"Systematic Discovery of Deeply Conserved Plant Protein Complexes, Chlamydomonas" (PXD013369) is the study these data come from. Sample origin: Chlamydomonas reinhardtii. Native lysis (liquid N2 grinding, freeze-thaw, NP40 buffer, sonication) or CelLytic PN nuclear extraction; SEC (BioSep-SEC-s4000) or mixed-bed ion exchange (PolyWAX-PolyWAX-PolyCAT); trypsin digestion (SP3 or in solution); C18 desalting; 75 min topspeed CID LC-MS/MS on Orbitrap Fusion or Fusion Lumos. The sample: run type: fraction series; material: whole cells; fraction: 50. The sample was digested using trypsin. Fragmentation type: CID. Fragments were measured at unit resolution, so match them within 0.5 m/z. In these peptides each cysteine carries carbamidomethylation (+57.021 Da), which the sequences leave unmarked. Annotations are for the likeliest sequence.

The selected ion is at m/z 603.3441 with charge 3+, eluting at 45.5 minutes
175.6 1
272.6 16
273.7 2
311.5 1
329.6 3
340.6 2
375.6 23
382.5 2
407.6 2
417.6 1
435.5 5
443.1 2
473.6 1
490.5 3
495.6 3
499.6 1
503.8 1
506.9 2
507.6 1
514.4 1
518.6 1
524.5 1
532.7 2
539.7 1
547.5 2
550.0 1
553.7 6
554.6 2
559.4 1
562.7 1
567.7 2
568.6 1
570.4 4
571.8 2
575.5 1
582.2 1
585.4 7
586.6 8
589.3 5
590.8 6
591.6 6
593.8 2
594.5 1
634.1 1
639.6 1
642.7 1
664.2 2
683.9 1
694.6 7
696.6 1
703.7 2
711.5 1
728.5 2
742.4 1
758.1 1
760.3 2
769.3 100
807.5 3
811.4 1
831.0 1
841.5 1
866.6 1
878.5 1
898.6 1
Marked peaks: 272.6 = y2; 769.3 = b14++
Possible peptides:
* RTFLPLLGVTSVHDPR	confident
Elemental formula: C82H134N24O22
Precursor mass error: +0.0 ppm
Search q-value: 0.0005
Source protein: HNH nuclease domain-containing protein (CHLRE_09g403900v5, A8J1M7)
Protein positions: 187-202
Protein's organism: Chlamydomonas reinhardtii
Order taken from the database: R1-D14, P15-R16